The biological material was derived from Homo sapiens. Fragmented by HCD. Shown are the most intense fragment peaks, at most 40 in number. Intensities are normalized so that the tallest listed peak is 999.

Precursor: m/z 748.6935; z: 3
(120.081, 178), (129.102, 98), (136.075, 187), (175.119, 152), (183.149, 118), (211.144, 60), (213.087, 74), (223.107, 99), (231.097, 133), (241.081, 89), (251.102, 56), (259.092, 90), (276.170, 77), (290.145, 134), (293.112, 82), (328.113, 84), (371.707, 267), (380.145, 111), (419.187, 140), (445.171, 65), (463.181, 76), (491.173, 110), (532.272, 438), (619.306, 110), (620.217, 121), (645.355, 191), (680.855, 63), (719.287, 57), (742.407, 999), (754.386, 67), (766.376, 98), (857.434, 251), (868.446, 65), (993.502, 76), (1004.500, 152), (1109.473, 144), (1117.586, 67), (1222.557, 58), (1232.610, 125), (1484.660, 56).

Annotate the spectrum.
y1 +R 175.119, y2 +D 290.145, y3 +E 419.187, y4 +I 532.272, y5 +I 645.355, y6 +P 742.407, y6^2+ 371.707, y7 +D 857.434, y8 +F 1004.500, y9 +L 1117.586, y10 +D 1232.610, y11^2+ +K 680.855, y12^2+ +F 754.386, y14^2+ +EV 868.446, y16^2+ +SY 993.502, b2 +EE 259.092, b2-H2O 241.081, b3-H2O 328.113, b4-H2O 491.173, b5-H2O 620.217, b6-H2O 719.287, b9-H2O 1109.473, b10-H2O 1222.557, b12-H2O 1484.660, a2 231.097, int(PI-CO) 183.149, int(PI) 211.144, int(DP) 213.087, int(SY-CO) 223.107, int(SY) 251.102, int(FK) 276.170, int(YE) 293.112, int(ESY) 380.145, imm. F 120.081, imm. Y 136.075

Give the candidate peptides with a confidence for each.
#1 EESYEVFKDLFDPIIEDR (confidence 0.99)

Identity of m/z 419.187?
m/z 419.187 is labelled y3, which refers to the last 3 residues (EDR), charge 1+.